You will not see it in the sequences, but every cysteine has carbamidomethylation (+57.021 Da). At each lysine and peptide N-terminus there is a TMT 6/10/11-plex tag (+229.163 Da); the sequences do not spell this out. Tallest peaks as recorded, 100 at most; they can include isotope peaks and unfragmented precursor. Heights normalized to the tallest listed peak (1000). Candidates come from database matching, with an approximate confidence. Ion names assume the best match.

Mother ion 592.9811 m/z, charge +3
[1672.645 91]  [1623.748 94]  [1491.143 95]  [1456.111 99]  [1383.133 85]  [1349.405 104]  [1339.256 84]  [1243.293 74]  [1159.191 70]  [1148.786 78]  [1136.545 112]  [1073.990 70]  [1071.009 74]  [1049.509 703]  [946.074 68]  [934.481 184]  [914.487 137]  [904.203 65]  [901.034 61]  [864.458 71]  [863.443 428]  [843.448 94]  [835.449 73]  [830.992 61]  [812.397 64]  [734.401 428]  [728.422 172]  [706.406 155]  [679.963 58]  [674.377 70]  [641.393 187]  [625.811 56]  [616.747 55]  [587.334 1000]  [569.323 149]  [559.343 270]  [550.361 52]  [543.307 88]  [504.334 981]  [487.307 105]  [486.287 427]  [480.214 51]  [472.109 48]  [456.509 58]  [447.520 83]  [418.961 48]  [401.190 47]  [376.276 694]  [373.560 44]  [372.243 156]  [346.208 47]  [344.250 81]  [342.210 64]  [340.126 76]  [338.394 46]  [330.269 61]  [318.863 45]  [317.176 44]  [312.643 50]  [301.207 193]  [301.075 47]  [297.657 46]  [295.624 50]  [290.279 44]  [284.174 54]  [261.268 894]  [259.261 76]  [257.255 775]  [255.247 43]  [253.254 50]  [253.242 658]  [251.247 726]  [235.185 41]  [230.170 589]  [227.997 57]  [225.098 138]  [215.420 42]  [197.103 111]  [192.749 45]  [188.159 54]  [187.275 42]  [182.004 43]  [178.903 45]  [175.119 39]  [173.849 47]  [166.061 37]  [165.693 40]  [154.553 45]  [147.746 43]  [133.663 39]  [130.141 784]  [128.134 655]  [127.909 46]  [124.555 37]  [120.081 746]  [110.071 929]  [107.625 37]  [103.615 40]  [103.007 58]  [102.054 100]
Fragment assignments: y1 +K 376.276, y2 +Q 504.334, y3 +H 641.393, y4 +S 728.422, y5 +D 843.448, y6 +A 914.487, b1 +A 301.207, b2 +A 372.243, b3 +N 486.287, b4 +T 587.334, b5 +F 734.401, b6 +E 863.443, b7 +A 934.481, b8 +D 1049.509, b9 +S 1136.545, y2-NH3 487.307, b4-H2O 569.323, a2 344.250, a4 559.343, a5 706.406, a6 835.449, internal SH-CO 197.103, internal SH 225.098, internal DSH 340.126, immonium E 102.054, immonium H 110.071, immonium F 120.081, tag ion 230.170, reporter ion 128.134, reporter ion 130.141
Suggested sequence: AANTFEADSHQK
How sure: 99%
Not ruled out: nothing close
PTMs: only the fixed ones
Chemical formula: C71[13C]8H123N19[15N]2O25
Calculated mass: 1775.9208 Da
Mass error: +0.4 ppm
Backbone bonds with an ion: 11 of 11
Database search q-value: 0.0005
Protein: Dolichyl-diphosphooligosaccharide--protein glycosyltransferase subunit 2 (MGAL_10B046486, A0A8B6DX16)
Residues the ladder does not order: none

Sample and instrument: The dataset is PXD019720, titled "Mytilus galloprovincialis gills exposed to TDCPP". The sample is from Mytilus galloprovincialis. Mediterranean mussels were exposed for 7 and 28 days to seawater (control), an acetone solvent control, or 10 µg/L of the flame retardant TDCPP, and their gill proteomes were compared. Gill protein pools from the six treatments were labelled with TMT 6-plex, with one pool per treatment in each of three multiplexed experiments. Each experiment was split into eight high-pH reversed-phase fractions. Sample conditions: run type: fraction series; material: gills; mixed conditions: control, solvent control (acetone) and TDCPP 10 µg/L at 7 and 28 days; extract: high pH reversed-phase peptide fraction; fraction: fraction 3. enzyme=trypsin. Instrument = LTQ Orbitrap Elite.